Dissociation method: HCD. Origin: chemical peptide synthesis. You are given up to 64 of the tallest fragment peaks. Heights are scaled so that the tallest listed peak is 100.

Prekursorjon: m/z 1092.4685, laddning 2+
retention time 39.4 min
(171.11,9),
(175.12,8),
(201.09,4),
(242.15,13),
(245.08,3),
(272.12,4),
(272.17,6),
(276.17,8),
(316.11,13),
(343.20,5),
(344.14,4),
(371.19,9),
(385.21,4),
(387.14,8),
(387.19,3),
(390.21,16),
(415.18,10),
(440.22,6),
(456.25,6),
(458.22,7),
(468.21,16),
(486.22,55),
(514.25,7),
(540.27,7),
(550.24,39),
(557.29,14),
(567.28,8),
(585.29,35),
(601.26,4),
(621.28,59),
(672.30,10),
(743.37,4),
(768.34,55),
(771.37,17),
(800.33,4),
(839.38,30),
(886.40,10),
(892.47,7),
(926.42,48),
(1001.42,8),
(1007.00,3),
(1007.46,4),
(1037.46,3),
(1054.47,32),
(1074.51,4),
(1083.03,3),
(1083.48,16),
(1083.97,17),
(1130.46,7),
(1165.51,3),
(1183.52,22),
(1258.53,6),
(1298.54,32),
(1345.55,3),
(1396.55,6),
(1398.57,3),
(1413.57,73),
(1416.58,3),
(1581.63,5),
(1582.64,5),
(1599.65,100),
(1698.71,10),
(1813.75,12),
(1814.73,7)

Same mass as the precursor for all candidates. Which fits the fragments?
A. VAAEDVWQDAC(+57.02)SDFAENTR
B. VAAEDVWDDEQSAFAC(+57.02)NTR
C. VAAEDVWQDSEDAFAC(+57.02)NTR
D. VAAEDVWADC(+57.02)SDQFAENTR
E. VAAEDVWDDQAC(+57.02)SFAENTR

VAAEDVWDDEQSAFAC(+57.02)NTR (B). Series b and y, matched ions: 14 for A, 28 for B, 20 for C, 14 for D and 18 for E.

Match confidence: 99%
Peak assignments: 171.11 is b2, 175.12 is y1, 201.09 is internal AE, 242.15 is b3, 245.08 is internal ED, 272.12 is internal AAE, 276.17 is y2, 316.11 is internal AED, 343.20 is a4, 344.14 is internal EDV, 371.19 is b4, 390.21 is y3, 415.18 is internal AEDV, 458.22 is a5, 468.21 is b5-H2O, 486.22 is b5, 550.24 is y4, 557.29 is a6, 567.28 is b6-H2O, 585.29 is b6, 621.28 is y5, 743.37 is a7, 768.34 is y6, 771.37 is b7, 800.33 is y13^2, 839.38 is y7, 886.40 is b8, 926.42 is y8, 1001.42 is b9, 1054.47 is y9, 1130.46 is b10, 1165.51 is y10-H2O, 1183.52 is y10, 1258.53 is b11, 1298.54 is y11, 1345.55 is b12, 1396.55 is y12-NH3, 1398.57 is b13-H2O, 1413.57 is y12, 1416.58 is b13, 1581.63 is y13-H2O, 1582.64 is y13-H2O+i, 1599.65 is y13, 1698.71 is y14, 1813.75 is y15